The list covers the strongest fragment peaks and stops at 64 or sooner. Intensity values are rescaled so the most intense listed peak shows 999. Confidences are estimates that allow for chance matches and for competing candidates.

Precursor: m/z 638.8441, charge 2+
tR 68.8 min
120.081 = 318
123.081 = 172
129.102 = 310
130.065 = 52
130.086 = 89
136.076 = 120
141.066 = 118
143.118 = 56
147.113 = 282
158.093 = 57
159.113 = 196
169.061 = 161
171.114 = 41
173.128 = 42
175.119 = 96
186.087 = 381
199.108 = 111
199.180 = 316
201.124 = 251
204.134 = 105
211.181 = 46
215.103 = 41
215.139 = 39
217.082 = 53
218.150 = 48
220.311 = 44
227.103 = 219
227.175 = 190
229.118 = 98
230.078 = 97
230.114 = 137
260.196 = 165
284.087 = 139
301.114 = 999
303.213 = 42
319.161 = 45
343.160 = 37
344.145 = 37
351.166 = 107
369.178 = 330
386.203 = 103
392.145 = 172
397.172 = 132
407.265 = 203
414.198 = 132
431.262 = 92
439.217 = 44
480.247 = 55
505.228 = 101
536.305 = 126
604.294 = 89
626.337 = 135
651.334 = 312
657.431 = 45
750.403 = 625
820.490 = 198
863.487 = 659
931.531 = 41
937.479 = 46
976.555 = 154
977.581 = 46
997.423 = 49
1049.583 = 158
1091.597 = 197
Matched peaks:
147.113 y1 +K
260.196 y2 +L
407.265 y3 +F
536.305 y4 +E
651.334 y5 +D
750.403 y6 +V
863.487 y7 +L
1091.597 y9 +DL
186.087 b2 +AN
301.114 b3 +D
414.198 b4 +L
129.102 y1-H2O
130.086 y1-NH3
169.061 b2-NH3
284.087 b3-NH3
397.172 b4-NH3
158.093 a2
386.203 a4
199.180 int(LL-CO)
201.124 int(DL-CO)
215.103 int(VD)
227.175 int(LL)
229.118 int(DL)
230.078 int(ND)
343.160 int(NDL)
344.145 int(VDE)
392.145 int(DEF)
505.228 int(DEFL)
120.081 imm F
Peptide: ANDLLVDEFLK
Posterior probability: 99%
Modifications: none
Elemental formula: C58H93N13O19
Mass error: +2.0 ppm
Explained intensity: 67%
Bond coverage: 9 of 10
Species: Homo sapiens
Measured neutral mass: 1275.674 Da
Stretches of unproven order: A1-N2

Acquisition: The sample was taken from Homo sapiens. The sample: tag: HA. Fragmentation: HCD.